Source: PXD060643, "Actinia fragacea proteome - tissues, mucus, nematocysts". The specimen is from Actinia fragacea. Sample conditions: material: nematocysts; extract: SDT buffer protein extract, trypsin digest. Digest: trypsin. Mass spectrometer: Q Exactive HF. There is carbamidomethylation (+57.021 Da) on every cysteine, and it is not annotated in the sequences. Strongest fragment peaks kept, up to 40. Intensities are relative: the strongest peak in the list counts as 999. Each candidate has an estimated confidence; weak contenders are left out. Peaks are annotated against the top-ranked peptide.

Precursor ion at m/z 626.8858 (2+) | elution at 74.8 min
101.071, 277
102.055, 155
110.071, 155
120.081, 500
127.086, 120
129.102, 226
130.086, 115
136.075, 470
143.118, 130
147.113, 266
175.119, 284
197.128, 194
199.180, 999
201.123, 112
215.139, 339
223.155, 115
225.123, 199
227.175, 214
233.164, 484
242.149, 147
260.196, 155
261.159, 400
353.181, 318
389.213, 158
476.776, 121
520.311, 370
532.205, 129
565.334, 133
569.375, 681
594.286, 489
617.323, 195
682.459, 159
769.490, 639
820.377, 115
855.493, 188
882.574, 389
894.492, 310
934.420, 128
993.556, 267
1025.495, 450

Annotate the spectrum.
175.119 y1 +R; 569.375 y5; 682.459 y6 +I; 769.490 y7 +S; 882.574 y8 +L; 225.123 b2-18; 353.181 b3-18; 102.055 a1; 215.139 a2; 101.071 Imm-Q

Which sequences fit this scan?
ELQLSIPVVVR
Chance of being right: 0.99

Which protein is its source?
Succinate--CoA ligase [ADP-forming] subunit beta, mitochondrial (LOC116286396, A0A6P8GWZ0, Actinia tenebrosa), residues 389 to 399.